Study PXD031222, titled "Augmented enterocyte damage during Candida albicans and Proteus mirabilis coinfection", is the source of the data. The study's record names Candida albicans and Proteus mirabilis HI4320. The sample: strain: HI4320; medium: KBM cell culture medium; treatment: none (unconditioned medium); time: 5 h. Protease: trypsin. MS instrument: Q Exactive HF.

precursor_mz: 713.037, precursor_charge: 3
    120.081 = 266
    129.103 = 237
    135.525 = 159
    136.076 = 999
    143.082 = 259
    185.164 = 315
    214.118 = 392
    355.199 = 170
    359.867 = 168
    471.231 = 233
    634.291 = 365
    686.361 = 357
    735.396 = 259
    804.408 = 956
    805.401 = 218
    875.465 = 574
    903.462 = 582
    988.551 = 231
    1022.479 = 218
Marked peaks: 1022.479 y9 | 471.231 b4 | 634.291 b5 | 804.408 b7 | 903.462 b8 | 129.103 y1-H2O | 875.465 a8 | 136.076 Y immonium
Best candidate: RDQAYIGVLVDDLC(cam)TLGTK [fairly high, 90%]
Modified residues: carbamidomethylation on C14; Matched intensity: 60%; Protein: tRNA uridine 5-carboxymethylaminomethyl modification enzyme MnmG (mnmG, B4F0D8); Protein positions: 405-423; Protein's organism: Proteus mirabilis; Neutral mass: 2136.089 Da